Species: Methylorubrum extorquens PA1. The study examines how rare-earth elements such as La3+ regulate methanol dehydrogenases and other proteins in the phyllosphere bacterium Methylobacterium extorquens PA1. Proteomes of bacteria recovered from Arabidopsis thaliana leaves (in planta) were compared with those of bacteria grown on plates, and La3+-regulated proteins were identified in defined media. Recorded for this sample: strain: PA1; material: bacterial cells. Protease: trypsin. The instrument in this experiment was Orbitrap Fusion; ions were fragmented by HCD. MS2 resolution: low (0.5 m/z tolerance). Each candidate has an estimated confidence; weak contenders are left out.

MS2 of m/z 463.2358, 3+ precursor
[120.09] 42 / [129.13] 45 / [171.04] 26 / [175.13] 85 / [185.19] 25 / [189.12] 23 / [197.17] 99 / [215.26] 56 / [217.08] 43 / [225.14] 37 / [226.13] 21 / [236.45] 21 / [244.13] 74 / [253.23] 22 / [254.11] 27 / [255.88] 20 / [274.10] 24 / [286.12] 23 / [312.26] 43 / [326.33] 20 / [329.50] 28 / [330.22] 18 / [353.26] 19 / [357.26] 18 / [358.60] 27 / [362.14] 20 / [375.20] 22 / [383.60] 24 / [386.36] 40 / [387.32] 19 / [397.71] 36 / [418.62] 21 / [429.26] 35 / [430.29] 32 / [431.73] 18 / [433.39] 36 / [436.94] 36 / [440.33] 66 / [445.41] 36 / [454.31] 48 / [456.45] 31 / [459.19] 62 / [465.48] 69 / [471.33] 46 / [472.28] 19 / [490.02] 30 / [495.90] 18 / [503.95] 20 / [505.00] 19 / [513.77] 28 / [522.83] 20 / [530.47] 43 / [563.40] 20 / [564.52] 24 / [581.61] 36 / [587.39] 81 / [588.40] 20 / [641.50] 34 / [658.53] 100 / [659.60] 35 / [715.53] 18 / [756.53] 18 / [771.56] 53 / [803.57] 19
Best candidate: ELTDGTLAQFHR
Conf.: almost certain, 99%
Mods: none | Theoretical neutral mass: 1386.6892 Da | Precursor mass error: -2.6 ppm | Cleavages seen: 7 of 11 | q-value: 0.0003 | Protein's organism: Methylorubrum extorquens
Peak assignments: 175.13 y1, 312.26 y2, 587.39 y4, 658.53 y5, 771.56 y6, 386.36 y6²⁺, 436.94 y7²⁺, 522.83 y9²⁺, 326.33 b3-H2O, 215.26 a2, 459.19 y3 or b4, 465.48 y8²⁺ or b9²⁺, 120.09 Imm-F, 588.40 y4 M+1, 659.60 y5 M+1